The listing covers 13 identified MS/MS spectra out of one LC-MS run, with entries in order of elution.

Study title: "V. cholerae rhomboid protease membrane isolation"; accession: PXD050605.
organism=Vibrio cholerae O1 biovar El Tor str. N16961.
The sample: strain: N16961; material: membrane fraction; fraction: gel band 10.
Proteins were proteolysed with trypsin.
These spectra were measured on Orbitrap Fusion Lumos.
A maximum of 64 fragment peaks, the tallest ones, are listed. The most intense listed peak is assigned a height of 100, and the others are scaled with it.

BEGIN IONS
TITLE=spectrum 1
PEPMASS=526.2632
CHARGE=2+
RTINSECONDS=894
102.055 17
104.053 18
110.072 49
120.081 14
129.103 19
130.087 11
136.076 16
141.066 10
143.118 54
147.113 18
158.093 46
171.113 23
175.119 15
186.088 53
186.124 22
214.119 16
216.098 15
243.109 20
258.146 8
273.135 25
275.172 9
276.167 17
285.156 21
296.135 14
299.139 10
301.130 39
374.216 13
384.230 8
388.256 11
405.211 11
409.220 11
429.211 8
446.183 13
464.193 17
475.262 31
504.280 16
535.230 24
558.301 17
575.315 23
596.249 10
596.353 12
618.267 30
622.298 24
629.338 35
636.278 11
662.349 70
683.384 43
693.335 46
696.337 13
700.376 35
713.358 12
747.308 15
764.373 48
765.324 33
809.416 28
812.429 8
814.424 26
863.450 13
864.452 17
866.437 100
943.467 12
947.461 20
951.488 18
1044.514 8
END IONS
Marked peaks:
102.055  immonium E
120.081  immonium F
158.093  a2+
175.119  y1+
186.088  b2+
243.109  b3+
258.146  int(SAV)
276.167  y2+
405.211  y3+
504.280  y4+
575.315  y5+
662.349  y6+
809.416  y7+
866.437  y8+
Proposed peptide: NAGFSAVETR
Chance of being right: 99%
Also possible: none
PTMs: none | Formula: C44H70N14O16 | Monoisotopic mass: 1050.5094 Da | Mass error: +2.3 ppm | Cleavages seen: 8 of 9 | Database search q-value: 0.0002
Probably co-isolated: HYYATEMSAHIQK (3+, m/z 526.92): y1+ 147.113, y2+ 275.172, b2+ 301.130, y3+ 388.256, b3+ 464.193, b4+ 535.230, y5+ 596.353, b5+ 636.278, y6+ 683.384, b6+ 765.324, y7+ 814.424, y8+ 943.467, y9+ 1044.514

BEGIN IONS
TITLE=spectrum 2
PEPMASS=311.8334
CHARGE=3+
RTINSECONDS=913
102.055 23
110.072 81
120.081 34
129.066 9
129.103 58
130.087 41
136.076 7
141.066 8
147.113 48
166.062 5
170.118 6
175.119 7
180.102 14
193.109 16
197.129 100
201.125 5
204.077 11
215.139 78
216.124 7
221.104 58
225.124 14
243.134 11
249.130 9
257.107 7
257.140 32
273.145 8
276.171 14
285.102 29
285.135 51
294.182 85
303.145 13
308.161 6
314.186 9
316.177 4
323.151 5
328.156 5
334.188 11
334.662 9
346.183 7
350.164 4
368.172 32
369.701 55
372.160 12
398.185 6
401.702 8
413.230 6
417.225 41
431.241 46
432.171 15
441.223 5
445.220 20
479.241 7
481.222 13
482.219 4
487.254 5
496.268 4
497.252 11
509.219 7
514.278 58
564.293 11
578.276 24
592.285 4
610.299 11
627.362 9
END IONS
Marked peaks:
102.055  immonium E
110.072  immonium H
120.081  immonium F
129.103  y1-H2O+
130.087  y1-NH3+
147.113  y1+
215.139  a2+
216.124  y3++
225.124  b2-H2O+
243.134  b2+
276.171  y2-H2O+
294.182  y2+
314.186  y5-CH4SO++
346.183  y5++
398.185  int(LM[+15.9949]H)
401.702  y6-H2O++
413.230  y3-H2O+
431.241  y3+
432.171  int(M[+15.9949]HF)
514.278  y4-CH4SO+
578.276  y4+
627.362  y5-CH4SO+
Proposed peptide: IELM[+15.9949]HFK
Chance of being right: 99%
Also possible: none
PTMs: oxidation on M4 | Formula: C43H68N10O11S | Monoisotopic mass: 932.4790 Da | Mass error: -0.6 ppm | Cleavages seen: 5 of 6 | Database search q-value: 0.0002

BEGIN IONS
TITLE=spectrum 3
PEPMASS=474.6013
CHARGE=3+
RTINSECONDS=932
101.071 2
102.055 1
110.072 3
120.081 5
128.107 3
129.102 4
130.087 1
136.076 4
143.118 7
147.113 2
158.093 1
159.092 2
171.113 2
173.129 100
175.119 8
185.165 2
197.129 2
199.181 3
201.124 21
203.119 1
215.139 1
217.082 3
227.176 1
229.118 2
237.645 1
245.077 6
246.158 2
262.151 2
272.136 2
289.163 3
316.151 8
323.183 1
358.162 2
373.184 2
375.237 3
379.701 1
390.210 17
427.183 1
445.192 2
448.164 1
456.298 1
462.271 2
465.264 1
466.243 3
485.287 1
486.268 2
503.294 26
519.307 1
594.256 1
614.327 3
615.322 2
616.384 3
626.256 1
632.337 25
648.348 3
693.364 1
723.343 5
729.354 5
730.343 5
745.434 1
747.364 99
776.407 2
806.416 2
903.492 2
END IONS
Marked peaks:
101.071  immonium Q
102.055  immonium E
110.072  immonium H
158.093  y1-NH3+
175.119  y1+
262.151  y2+
323.183  b3+
375.237  y3+
485.287  y4-H2O+
486.268  y4-NH3+
503.294  y4+
519.307  b5+
616.384  y5+
806.416  b8+
903.492  y8+
Proposed peptide: KGHPVSAELQLSR
Chance of being right: 90%
Also possible: none
PTMs: none | Formula: C61H104N20O19 | Monoisotopic mass: 1420.7787 Da | Mass error: +2.4 ppm | Cleavages seen: 7 of 12 | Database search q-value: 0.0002
Probably co-isolated: SLDELTNR (2+, m/z 474.24): b2+ 201.124, y2+ 289.163, b3+ 316.151, y3+ 390.210, b4+ 445.192, y5+ 632.337, y6+ 747.364

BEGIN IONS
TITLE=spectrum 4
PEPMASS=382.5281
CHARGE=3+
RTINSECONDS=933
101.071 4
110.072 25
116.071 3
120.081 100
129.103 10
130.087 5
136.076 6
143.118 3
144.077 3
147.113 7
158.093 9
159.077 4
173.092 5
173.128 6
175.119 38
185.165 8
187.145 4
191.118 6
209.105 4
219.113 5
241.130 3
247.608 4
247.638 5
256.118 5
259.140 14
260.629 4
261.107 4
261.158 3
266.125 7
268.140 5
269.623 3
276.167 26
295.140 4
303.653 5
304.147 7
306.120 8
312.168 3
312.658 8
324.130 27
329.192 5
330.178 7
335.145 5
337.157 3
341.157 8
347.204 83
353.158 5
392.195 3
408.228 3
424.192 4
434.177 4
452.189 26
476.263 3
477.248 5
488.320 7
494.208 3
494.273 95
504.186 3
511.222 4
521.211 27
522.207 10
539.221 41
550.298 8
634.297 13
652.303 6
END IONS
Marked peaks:
101.071  immonium Q
110.072  immonium H
120.081  immonium F
158.093  y1-NH3+
159.077  a2+
173.092  int(AT)
175.119  y1+
191.118  int(FA-CO)
209.105  int(AH)
219.113  int(FA)
247.638  y4++
259.140  y2-NH3+
261.107  b5-H2O++
261.158  int(LF)
266.125  int(HQ)
276.167  y2+
306.120  b3-H2O+
324.130  b3+
329.192  y3-H2O+
330.178  y3-NH3+
335.145  int(HQS-H2O)
347.204  y3+
353.158  int(HQS)
424.192  a4+
434.177  b4-H2O+
452.189  b4+
476.263  y4-H2O+
477.248  y4-NH3+
494.273  y4+
511.222  a5+
521.211  b5-H2O+
539.221  b5+
634.297  b6-H2O+
652.303  b6+
Proposed peptide: DAHQSLFATR
Chance of being right: 99%
Also possible: none
PTMs: none | Formula: C49H76N16O16 | Monoisotopic mass: 1144.5625 Da | Mass error: -0.0 ppm | Cleavages seen: 7 of 9 | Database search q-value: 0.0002

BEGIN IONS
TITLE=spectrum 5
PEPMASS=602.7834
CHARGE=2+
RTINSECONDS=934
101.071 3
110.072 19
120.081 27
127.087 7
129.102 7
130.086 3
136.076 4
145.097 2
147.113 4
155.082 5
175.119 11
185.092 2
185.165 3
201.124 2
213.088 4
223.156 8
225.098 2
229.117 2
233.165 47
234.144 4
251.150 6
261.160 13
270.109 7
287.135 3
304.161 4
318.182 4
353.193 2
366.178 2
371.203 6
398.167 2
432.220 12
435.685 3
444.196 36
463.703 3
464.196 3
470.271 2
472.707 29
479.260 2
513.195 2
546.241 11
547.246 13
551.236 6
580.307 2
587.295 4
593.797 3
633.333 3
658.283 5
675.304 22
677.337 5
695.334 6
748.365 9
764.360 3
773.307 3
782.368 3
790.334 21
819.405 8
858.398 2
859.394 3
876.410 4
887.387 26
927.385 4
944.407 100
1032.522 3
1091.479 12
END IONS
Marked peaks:
101.071  immonium Q
120.081  immonium F
127.087  int(GP-CO)
155.082  int(GP)
175.119  y1+
185.092  int(PD-CO)
213.088  int(PD)
233.165  a2+
261.160  b2+
270.109  int(GPD)
287.135  y2-NH3+
304.161  y2+
318.182  b3+
398.167  int(GPDQ)
432.220  y3+
435.685  y7-NH3++
444.196  y7++
463.703  y8-H2O++
464.196  y8-NH3++
472.707  y8++
546.241  y9++
547.246  y4+
658.283  y5-NH3+
675.304  y5+
773.307  y6-NH3+
790.334  y6+
887.387  y7+
927.385  y8-NH3+
944.407  y8+
1091.479  y9+
Proposed peptide: LFGPDQDQER
Chance of being right: 99%
Also possible: none
PTMs: none | Formula: C51H77N15O19 | Monoisotopic mass: 1203.5520 Da | Mass error: +0.2 ppm | Cleavages seen: 9 of 9 | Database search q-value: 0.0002

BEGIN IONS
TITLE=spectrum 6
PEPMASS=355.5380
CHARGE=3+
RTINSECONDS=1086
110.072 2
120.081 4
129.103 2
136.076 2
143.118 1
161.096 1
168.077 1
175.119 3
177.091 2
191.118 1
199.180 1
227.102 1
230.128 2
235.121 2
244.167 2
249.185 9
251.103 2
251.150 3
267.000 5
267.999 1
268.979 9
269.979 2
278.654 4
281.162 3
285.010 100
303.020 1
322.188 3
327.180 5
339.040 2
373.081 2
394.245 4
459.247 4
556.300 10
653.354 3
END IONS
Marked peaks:
110.072  immonium H
120.081  immonium F
168.077  b2-H2O+
175.119  y1+
230.128  y3++
278.654  y4++
281.162  b3-H2O+
322.188  y2+
327.180  y5++
394.245  b4-H2O+
459.247  y3+
556.300  y4+
653.354  y5+
Proposed peptide: QGILPPHFR
Chance of being right: 99%
Also possible: none
PTMs: none | Formula: C50H77N15O11 | Monoisotopic mass: 1063.5927 Da | Mass error: -0.5 ppm | Cleavages seen: 5 of 8 | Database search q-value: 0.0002

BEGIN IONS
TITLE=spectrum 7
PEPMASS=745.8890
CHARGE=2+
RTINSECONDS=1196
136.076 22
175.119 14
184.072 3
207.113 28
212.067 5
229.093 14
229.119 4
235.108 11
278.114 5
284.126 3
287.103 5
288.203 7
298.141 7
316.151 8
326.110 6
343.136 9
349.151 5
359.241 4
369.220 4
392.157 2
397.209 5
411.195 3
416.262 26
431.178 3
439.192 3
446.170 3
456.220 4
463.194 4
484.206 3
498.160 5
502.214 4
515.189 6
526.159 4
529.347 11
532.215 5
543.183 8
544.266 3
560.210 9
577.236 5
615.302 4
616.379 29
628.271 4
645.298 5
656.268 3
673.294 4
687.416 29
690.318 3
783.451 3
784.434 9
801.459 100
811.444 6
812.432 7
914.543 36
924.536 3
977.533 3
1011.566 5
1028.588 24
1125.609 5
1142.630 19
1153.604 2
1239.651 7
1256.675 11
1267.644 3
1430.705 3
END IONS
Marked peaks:
136.076  immonium Y
175.119  y1+
207.113  a2+
229.093  int(NN)
235.108  b2+
278.114  int(YN)
288.203  y2+
343.136  int(NNN)
349.151  b3+
359.241  y3+
392.157  int(YNN)
416.262  y4+
446.170  b4-NH3+
456.220  int(NNNI)
463.194  b4+
529.347  y5+
560.210  b5-NH3+
577.236  b5+
616.379  y6+
673.294  b6-NH3+
687.416  y7+
690.318  b6+
783.451  y8-H2O+
784.434  y8-NH3+
801.459  y8+
914.543  y9+
1011.566  y10-NH3+
1028.588  y10+
1125.609  y11-NH3+
1142.630  y11+
1239.651  y12-NH3+
1256.675  y12+
Proposed peptide: AYNNNINASIGALR
Chance of being right: 99%
Also possible: none
PTMs: none | Formula: C63H103N21O21 | Monoisotopic mass: 1489.7637 Da | Mass error: -0.2 ppm | Cleavages seen: 12 of 13 | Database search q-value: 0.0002

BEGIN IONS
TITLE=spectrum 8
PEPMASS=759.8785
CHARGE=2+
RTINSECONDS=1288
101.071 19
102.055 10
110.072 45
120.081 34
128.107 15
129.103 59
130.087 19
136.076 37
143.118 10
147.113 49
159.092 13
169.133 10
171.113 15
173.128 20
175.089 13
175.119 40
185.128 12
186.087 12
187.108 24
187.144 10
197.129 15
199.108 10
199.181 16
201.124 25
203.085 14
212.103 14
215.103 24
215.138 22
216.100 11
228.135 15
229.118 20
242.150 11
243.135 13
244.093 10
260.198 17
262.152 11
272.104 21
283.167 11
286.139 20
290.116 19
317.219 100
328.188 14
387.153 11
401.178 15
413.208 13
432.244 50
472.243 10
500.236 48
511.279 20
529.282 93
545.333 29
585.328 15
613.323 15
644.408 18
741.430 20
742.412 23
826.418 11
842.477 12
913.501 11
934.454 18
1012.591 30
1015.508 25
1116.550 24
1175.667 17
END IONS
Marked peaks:
101.071  immonium Q
129.103  y1-H2O+
130.087  y1-NH3+
147.113  y1+
175.089  a2+
203.085  b2+
272.104  b3-H2O+
290.116  b3+
529.282  y5+
1015.508  y10+
1116.550  y11+
Proposed peptide: MASITGGMQLPPGMK
Chance of being right: 90%
Also possible: none
PTMs: none | Formula: C64H111N17O19S3 | Monoisotopic mass: 1517.7404 Da | Mass error: +1.3 ppm | Cleavages seen: 6 of 14 | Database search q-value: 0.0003

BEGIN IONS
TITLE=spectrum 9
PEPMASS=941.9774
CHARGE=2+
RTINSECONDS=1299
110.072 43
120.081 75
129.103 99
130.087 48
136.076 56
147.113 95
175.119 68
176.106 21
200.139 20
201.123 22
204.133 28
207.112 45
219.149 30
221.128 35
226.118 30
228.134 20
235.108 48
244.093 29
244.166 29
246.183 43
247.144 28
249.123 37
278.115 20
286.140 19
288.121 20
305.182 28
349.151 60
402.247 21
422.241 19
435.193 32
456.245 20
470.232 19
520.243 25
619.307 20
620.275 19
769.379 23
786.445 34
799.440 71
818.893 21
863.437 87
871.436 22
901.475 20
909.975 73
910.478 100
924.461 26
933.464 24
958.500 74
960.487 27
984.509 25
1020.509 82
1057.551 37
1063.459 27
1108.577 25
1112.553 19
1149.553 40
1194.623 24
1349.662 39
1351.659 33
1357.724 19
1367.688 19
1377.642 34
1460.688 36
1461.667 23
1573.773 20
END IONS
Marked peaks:
129.103  y1-H2O+
130.087  y1-NH3+
136.076  immonium Y
147.113  y1+
207.112  a2+
235.108  b2+
246.183  y2+
349.151  b3+
799.440  y7-CH4SO+
863.437  y7+
909.975  p-CH4SO++
910.478  p-CH4SO++ isotope
933.464  p-NH3++
1020.509  b9+
1349.662  a12+
1357.724  y12-CH4SO+
1377.642  b12+
1460.688  b13-CH4SO+
1573.773  b14-CH4SO+
Proposed peptide: AYNLTSVRDPMEM[+15.9949]LVK
Chance of being right: 85%
Also possible: none
PTMs: oxidation on M13 | Formula: C81H135N21O26S2 | Monoisotopic mass: 1881.9329 Da | Mass error: +3.9 ppm | Cleavages seen: 6 of 15 | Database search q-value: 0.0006

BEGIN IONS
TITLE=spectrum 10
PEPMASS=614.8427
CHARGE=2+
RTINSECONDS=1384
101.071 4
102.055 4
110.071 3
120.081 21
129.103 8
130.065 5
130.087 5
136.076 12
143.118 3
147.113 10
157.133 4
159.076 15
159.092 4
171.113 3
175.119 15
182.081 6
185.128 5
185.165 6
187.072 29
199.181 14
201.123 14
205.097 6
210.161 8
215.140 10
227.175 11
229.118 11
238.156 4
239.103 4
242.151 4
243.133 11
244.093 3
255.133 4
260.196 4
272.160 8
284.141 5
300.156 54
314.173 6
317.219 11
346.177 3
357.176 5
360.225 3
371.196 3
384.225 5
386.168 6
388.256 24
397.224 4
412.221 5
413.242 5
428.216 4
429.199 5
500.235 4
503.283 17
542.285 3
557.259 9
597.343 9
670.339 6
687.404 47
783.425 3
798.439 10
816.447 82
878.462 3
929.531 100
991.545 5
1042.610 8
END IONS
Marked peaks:
102.055  immonium E
129.103  y1-H2O+
130.087  y1-NH3+
143.118  int(GI-CO)
147.113  y1+
157.133  int(AI-CO)
159.076  a2+
171.113  int(GI)
185.128  int(AI)
187.072  b2+
199.181  int(IL-CO)
201.123  int(ID-CO)
215.140  int(LE-CO)
227.175  int(IL)
229.118  int(ID)
242.151  int(AGI)
243.133  int(LE)
244.093  int(DAG)
260.196  y2+
272.160  a3+
300.156  b3+
314.173  int(LEA)
317.219  y3+
357.176  int(IDAG)
371.196  int(AIDA)
388.256  y4+
413.242  b4+
429.199  int(EAID)
503.283  y5+
542.285  b5+
687.404  y7+
798.439  y8-H2O+
816.447  y8+
929.531  y9+
1042.610  y10+
Proposed peptide: DAILEAIDAGIK
Chance of being right: 99%
Also possible: none
PTMs: none | Formula: C54H93N13O19 | Monoisotopic mass: 1227.6711 Da | Mass error: -0.2 ppm | Cleavages seen: 9 of 11 | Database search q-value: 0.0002

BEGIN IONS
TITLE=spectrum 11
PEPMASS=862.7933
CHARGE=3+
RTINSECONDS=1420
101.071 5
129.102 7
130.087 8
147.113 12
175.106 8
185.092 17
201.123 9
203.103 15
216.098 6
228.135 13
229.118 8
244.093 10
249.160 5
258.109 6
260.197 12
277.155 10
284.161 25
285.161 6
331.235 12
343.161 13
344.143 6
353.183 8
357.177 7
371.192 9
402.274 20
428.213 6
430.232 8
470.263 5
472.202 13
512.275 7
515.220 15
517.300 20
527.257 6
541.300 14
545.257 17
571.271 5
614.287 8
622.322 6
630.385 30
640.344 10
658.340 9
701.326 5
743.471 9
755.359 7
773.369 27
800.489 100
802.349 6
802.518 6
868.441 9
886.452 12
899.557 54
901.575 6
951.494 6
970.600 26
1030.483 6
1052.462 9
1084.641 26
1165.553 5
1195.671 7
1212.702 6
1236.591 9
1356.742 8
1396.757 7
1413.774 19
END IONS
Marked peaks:
101.071  immonium Q
129.102  y1-H2O+
130.087  y1-NH3+
147.113  y1+
175.106  a2+
185.092  b2-H2O+
201.123  int(TV)
203.103  b2+
216.098  int(SQ)
228.135  int(VQ)
229.118  int(DI)
244.093  int(QD)
258.109  int(DAA)
260.197  y2+
284.161  b3-H2O+
331.235  y3+
343.161  int(VQD)
357.177  int(QDI)
371.192  int(IDAA)
402.274  y4+
430.232  b4+
472.202  int(QDID)
517.300  y5+
545.257  b5+
630.385  y6+
658.340  b6+
743.471  y7+
755.359  b7-H2O+
773.369  b7+
800.489  y8+
868.441  b8-H2O+
886.452  b8+
899.557  y9+
970.600  y10+
1084.641  y11+
1195.671  y12-NH3+
1212.702  y12+
1356.742  y14+
1396.757  y15-NH3+
1413.774  y15+
Proposed peptide: TTVQDIDITSVGGSQNAVGIIDAALK
Chance of being right: 99%
Also possible: none
PTMs: none | Formula: C110H188N30O41 | Monoisotopic mass: 2585.3548 Da | Mass error: +1.3 ppm | Cleavages seen: 20 of 25 | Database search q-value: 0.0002

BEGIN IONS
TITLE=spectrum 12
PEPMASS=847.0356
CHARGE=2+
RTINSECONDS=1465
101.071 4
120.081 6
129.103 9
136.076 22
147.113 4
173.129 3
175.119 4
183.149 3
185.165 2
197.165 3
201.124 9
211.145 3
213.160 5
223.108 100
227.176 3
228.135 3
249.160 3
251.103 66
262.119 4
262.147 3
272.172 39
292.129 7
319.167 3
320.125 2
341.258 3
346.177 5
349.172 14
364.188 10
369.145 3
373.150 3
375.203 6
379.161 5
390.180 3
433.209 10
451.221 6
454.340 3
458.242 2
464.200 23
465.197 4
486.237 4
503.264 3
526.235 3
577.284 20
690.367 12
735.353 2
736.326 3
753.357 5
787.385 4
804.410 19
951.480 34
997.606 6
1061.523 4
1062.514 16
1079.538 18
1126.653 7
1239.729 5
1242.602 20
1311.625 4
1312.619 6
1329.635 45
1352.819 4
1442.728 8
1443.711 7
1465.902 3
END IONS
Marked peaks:
175.119  y1+
211.145  b2-NH3+
272.172  y2+
341.258  b3+
454.340  b4+
997.606  y9+
1126.653  y10+
1239.729  y11+
1352.819  y12+
1465.902  y13+
Proposed peptide: KVIILEGILLLTDPR
Chance of being right: 90%
Also possible: none
PTMs: none | Formula: C79H141N19O21 | Monoisotopic mass: 1692.0549 Da | Mass error: +1.0 ppm | Cleavages seen: 7 of 14 | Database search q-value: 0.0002
Probably co-isolated: SYISYQFNLLDSDK (2+, m/z 846.91): y1+ 147.113, b2+ 251.103, y3+ 349.172, b3+ 364.188, b4+ 451.221, y4+ 464.200, y5+ 577.284, y6+ 690.367, y7+ 804.410, y8+ 951.480, y9+ 1079.538, y10+ 1242.602, y11+ 1329.635, y12+ 1442.728

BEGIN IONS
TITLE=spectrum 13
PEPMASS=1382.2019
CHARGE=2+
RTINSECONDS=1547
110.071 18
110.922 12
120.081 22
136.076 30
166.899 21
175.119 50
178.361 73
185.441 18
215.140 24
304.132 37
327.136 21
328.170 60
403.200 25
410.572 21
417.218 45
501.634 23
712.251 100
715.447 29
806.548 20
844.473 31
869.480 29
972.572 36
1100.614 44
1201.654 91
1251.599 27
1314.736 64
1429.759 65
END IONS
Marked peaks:
120.081  immonium F
175.119  y1+
215.140  b2+
304.132  int(TMA)
328.170  b3-H2O+
403.200  int(TMAV)
417.218  b4+
715.447  y6+
844.473  y7+
1100.614  y9+
1201.654  y10+
1314.736  y11+
1429.759  y12+
Proposed peptide: ITMAVAGFGDEEIDITQQENTLIVR
Chance of being right: 90%
Also possible: none
PTMs: none | Formula: C119H195N31O42S | Monoisotopic mass: 2762.3797 Da | Mass error: +3.5 ppm | Cleavages seen: 9 of 24 | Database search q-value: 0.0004